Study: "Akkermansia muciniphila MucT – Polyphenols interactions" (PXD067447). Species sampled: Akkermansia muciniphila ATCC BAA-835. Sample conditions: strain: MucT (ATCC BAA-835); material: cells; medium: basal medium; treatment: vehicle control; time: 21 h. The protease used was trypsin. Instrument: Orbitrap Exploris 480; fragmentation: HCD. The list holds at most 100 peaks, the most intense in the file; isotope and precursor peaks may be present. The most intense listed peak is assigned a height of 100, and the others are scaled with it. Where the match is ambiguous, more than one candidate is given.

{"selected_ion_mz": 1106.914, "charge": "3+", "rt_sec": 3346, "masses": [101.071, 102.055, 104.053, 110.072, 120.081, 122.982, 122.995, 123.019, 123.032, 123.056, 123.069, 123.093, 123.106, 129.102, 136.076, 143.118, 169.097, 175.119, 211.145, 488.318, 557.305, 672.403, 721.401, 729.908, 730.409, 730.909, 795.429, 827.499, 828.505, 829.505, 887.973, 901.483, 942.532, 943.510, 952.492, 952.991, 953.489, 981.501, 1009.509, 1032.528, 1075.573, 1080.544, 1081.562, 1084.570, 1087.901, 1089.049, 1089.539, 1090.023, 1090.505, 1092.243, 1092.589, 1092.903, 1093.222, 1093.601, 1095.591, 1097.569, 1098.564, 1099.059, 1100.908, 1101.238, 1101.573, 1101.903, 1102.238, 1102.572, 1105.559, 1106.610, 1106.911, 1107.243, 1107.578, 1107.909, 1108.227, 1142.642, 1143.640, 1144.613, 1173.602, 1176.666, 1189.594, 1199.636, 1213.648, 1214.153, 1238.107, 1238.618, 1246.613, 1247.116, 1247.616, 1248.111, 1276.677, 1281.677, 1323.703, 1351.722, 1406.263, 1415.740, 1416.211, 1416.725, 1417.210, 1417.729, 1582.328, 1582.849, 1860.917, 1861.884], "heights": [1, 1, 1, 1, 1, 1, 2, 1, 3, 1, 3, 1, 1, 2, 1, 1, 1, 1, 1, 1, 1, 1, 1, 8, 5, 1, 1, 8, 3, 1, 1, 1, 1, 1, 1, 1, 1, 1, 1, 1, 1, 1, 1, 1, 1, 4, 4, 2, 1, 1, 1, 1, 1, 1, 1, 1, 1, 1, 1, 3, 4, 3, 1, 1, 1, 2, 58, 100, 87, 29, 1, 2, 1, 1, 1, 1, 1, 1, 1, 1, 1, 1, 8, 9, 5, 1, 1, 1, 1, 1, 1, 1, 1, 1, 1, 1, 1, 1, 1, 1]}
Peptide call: RSLAERIVYAAIDMANEGTDSIDPLEVITR [probable, 90%]
Molecular formula: C142H236N40O49S; Theoretical neutral mass: 3317.6926 Da; Share of listed intensity explained: 89%; Bonds covered: 12 of 29; Organism: Akkermansia muciniphila; Precursor neutral mass: 3317.720 Da; Residues whose order the peaks leave open: R1-E5, R6-A10, A11-I12, A15-N16, G18-D20, S21-I22, P24-E26, V27-T29
Explained peaks: prec 3+ isotope = 1107.243, prec 3+ 2nd isotope = 1107.578, prec 3+ = 1106.911, prec 3+ 3rd isotope = 1107.909, b23 2+ isotope = 1247.116, y7 = 827.499, b23 2+ = 1246.613, b13 2+ = 729.908, b23 2+ 2nd isotope = 1247.616, b13 2+ isotope = 730.409, b20 2+ = 1089.049, prec-NH3 3+ isotope = 1101.573, prec-NH3 3+ = 1101.238, y7 isotope = 828.505, prec-NH3 3+ 2nd isotope = 1101.903, y10 = 1142.642, b13 2+ 2nd isotope = 730.909, b17 2+ = 952.492, prec-H2O 3+ = 1100.908, prec-NH3 3+ 3rd isotope = 1102.238, b17 2+ isotope = 952.991, y10 isotope = 1143.640, y13 = 1415.740, y1 = 175.119, b23 2+ 3rd isotope = 1248.111, y4 = 488.318, imm(Y) = 136.076, y17 = 1860.917, b26 2+ = 1416.211, b13-NH3 2+ = 721.401, b5 = 557.305, y8 = 942.532, b12 2+ = 672.403, imm(M) = 104.053, b17 2+ 2nd isotope = 953.489, b23-NH3 2+ = 1238.107, b14 2+ = 795.429, y7 2nd isotope = 829.505, b11-NH3 = 1213.648, b23-NH3 2+ isotope = 1238.618, b16 2+ = 887.973, y20 2+ = 1080.544, int. PL = 211.145, imm(E) = 102.055